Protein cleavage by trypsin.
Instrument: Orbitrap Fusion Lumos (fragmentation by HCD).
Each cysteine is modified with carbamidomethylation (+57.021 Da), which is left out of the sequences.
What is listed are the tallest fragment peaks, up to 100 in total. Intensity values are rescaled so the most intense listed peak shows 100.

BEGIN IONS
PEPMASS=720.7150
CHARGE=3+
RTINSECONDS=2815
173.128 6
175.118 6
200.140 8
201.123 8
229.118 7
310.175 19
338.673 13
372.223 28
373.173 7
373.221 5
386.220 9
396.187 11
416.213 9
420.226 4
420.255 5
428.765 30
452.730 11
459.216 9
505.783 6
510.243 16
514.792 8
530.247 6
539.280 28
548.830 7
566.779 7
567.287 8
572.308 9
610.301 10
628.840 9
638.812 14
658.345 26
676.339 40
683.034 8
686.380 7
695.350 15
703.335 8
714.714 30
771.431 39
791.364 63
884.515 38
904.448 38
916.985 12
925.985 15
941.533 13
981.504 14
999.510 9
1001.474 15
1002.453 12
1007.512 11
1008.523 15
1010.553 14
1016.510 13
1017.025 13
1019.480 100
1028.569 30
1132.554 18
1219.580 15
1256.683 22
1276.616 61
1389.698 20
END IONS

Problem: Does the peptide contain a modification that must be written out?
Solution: Yes, the peptide bears a diglycine remnant of ubiquitin on K5.

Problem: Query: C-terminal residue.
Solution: Lysine (K)

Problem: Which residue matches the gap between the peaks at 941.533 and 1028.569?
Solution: The peaks are 87.036 apart, matching serine (S) with residue mass 87.032.

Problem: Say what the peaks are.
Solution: 310.18 [y2 +YK], 539.28 [y4 +TQ], 676.34 [y5 +H], 338.67 [y5 2+], 791.36 [y6 +D], 396.19 [y6 2+], 904.45 [y7 +I], 452.73 [y7 2+], 1019.48 [y8 +D], 510.24 [y8 2+], 1132.55 [y9 +I], 566.78 [y9 2+], 1219.58 [y10 +S], 610.30 [y10 2+], 1276.62 [y11 +G], 638.81 [y11 2+], 1389.70 [y12 +L], 695.35 [y12 2+], 1016.51 [y17 2+], 200.14 [b2 +KA], 416.21 [b4 +SE], 658.35 [b5 +K(gg)], 771.43 [b6 +L], 386.22 [b6 2+], 884.52 [b7 +L], 941.53 [b8 +G], 1028.57 [b9 +S], 514.79 [b9 2+], 1256.68 [b11 +ID], 628.84 [b11 2+], 925.99 [b16 2+], 1007.51 [b17 2+ +Y], 1001.47 [y8-H2O], 1002.45 [y8-NH3], 1010.55 [b9-H2O], 505.78 [b9-H2O 2+], 916.99 [b16-H2O 2+], 714.71 [precursor-H2O 3+], 173.13 [int SI-CO], 201.12 [int SI], 229.12 [int ID], 373.17 [int GSID], 459.22 [int SEK(gg)]

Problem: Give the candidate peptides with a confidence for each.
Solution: KASEK(gg)LLGSIDIDHTQYK (high)

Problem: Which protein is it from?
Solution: Myosin-2 (Myh2, G3UW82), residues 747 to 764; the same sequence is also encoded elsewhere (other genes: 3).

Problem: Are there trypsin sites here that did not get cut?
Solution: 1, namely after K1.

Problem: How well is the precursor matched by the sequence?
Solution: The error is +0.4 ppm, given a calculated m/z of 720.7147.